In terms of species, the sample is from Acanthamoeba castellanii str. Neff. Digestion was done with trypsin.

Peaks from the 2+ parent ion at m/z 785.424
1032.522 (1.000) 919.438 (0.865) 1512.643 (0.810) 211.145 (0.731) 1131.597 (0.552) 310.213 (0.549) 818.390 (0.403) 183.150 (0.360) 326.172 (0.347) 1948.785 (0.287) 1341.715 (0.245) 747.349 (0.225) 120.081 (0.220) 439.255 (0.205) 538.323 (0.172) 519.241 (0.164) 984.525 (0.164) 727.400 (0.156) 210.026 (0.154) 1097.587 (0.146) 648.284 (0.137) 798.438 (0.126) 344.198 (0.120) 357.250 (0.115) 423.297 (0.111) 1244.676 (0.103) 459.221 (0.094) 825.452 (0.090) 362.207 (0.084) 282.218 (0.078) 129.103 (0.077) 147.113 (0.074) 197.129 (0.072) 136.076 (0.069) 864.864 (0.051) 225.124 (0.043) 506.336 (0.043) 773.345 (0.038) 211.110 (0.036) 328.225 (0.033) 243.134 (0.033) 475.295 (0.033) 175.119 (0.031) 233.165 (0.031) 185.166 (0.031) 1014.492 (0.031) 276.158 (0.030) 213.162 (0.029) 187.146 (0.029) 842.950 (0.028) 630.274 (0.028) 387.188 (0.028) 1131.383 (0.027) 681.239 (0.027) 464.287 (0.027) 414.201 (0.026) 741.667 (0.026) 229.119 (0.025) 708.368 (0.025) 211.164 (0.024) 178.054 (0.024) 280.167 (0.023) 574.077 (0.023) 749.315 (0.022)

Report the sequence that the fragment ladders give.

The precursor ion at m/z 785.424 carries charge 2+, so its neutral mass is 1568.833 Da.

y series | from C-terminus | start H2O + H+ (19.018):
y1 147.113: +128.095 = K
y2 276.158: +129.045 = E
y4 519.241: +243.083 = a gap consistent with D + Q, or E + N, or G + W
y5 648.284: +129.043 = E
y6 747.349: +99.065 = V
y7 818.390: +71.041 = A
y8 919.438: +101.048 = T
y9 1032.522: +113.084 = L/I
y10 1131.597: +99.075 = V
y11 1244.676: +113.079 = L/I
MH+ exceeds the last y ion by 325.16, corresponding to an unassigned stretch

Start at 1.007 (a proton) and follow the b series from the N-terminus:
b2 229.119: +228.112 = a gap consistent with D + L/I, or E + V, or M + P
b3 326.172: +97.053 = P
b4 439.255: +113.083 = L/I
b5 538.323: +99.068 = V

These singly charged ions give only part of the sequence: <228.112>PLVLTAVE<243.083>EK. L is written for L/I.

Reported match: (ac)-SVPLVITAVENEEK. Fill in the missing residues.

228.112 Da is (ac)-SV, whose residues add up to 228.111.
243.083 Da is NE, whose residues add up to 243.086.
Total: 1568.830 Da calculated, 1568.833 Da from the precursor.

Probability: 0.99
Peak identities: 147.113 y1 | 276.158 y2 | 519.241 y4 | 648.284 y5 | 747.349 y6 | 818.390 y7 | 919.438 y8 | 1032.522 y9 | 1131.597 y10 | 1244.676 y11 | 229.119 b2 | 326.172 b3 | 439.255 b4 | 538.323 b5 | 129.103 y1-H2O | 387.188 y3-H2O | 630.274 y5-H2O | 211.110 b2-H2O | 183.150 int PL-CO | 185.166 int LV-CO | 197.129 int VP | 211.145 int PL | 213.162 int LV | 310.213 int VPL | 414.201 int AVEN | 423.297 int PLVI